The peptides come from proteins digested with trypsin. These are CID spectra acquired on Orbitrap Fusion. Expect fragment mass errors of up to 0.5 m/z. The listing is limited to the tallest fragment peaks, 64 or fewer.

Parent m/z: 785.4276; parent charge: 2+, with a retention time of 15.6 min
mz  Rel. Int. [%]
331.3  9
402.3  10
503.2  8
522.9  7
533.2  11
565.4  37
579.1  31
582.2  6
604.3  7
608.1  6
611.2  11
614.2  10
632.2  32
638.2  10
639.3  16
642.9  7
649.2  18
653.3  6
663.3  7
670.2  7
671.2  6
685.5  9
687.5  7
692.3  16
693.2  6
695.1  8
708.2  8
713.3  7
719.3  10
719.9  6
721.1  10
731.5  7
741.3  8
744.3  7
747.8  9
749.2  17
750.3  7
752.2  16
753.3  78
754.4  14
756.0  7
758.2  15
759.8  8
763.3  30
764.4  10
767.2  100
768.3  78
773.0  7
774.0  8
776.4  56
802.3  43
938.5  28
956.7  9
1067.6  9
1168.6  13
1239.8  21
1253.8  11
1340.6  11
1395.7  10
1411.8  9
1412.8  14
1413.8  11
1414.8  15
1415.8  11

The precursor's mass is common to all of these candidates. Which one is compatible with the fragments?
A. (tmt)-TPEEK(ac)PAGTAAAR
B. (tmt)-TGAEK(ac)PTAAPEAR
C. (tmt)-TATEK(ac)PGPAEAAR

C fits best. b and y ions matched to peaks: 5 for A, 7 for B and 16 for C.

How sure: 99%
Fragment annotation:
- 768.3: y8
- 938.5: y9
- 1067.6: y10
- 1168.6: y11
- 402.3: b2
- 503.2: b3
- 632.2: b4
- 802.3: b5
- 1395.7: b12
- 653.3: y7-H2O
- 611.2: y12-H2O²⁺
- 604.3: a4
- 614.2: y6 or b4-H2O
- 776.4: precursor-H2O²⁺